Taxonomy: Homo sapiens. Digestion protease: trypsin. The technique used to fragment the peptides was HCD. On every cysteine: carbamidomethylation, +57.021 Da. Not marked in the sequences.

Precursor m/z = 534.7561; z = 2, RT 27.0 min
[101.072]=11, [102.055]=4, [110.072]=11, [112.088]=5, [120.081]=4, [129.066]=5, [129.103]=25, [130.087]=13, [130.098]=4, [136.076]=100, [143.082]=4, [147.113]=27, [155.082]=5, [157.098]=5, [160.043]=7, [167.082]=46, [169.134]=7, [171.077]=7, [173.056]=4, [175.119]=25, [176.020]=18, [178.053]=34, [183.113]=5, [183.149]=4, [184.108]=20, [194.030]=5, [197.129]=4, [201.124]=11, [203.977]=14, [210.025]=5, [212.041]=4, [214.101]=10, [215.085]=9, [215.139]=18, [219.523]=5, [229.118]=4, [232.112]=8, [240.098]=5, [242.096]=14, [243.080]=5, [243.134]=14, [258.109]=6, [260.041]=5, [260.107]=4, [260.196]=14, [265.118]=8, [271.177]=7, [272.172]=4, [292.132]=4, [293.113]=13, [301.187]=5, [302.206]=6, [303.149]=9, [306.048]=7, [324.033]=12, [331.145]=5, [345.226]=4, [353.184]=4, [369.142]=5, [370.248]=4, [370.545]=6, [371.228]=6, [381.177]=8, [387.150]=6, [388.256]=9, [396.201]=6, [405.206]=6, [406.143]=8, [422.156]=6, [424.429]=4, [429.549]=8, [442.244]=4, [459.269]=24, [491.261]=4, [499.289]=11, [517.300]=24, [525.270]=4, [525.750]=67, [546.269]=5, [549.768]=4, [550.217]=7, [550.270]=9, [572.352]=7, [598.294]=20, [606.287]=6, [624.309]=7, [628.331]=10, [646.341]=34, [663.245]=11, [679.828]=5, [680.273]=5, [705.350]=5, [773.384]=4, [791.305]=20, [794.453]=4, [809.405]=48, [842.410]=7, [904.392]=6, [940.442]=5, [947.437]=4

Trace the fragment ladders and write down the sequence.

A neutral mass of 1067.498 Da follows from the precursor at m/z 534.7561 with charge 2+.

y ions read from the C-terminal end; the starting point is water plus a proton (19.018):
y1 147.113: +128.095 = K
y2 260.196: +113.083 = L/I
y3 388.256: +128.060 = Q
y4 517.300: +129.044 = E
y5 646.341: +129.041 = E
y6 809.405: +163.064 = Y
y7 940.442: +131.037 = M
Whole peptide (MH+) minus the last y ion: 128.06 = Q

The match is QMYEEQIK (calculated mass 1067.496 Da). The steps do not tell L from I, so the letters chosen there are not shown by the ladders.

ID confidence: 0.99
Annotation:
m/z 101.07: a1
m/z 102.06: imm E
m/z 129.10: y1-18
m/z 130.09: y1-17
m/z 136.08: imm Y
m/z 147.11: y1
m/z 232.11: a2
m/z 240.10: int EQ-18
m/z 242.10: b2-18
m/z 243.08: b2-17
m/z 258.11: int EQ
m/z 260.11: b2
m/z 260.20: y2
m/z 265.12: int YE-28
m/z 293.11: int YE
m/z 369.14: int EEQ-18
m/z 370.25: y3-18
m/z 371.23: y3-17
m/z 387.15: int EEQ
m/z 388.26: y3
m/z 396.20: y6-18^2+
m/z 405.21: y6^2+
m/z 406.14: b3-17
m/z 422.16: int YEE
m/z 499.29: y4-18
m/z 517.30: y4
m/z 525.75: parent-18^2+
m/z 550.22: int YEEQ
m/z 628.33: y5-18
m/z 646.34: y5
m/z 663.25: b5-18
m/z 791.31: b6-18
m/z 809.41: y6
m/z 904.39: b7-18
m/z 940.44: y7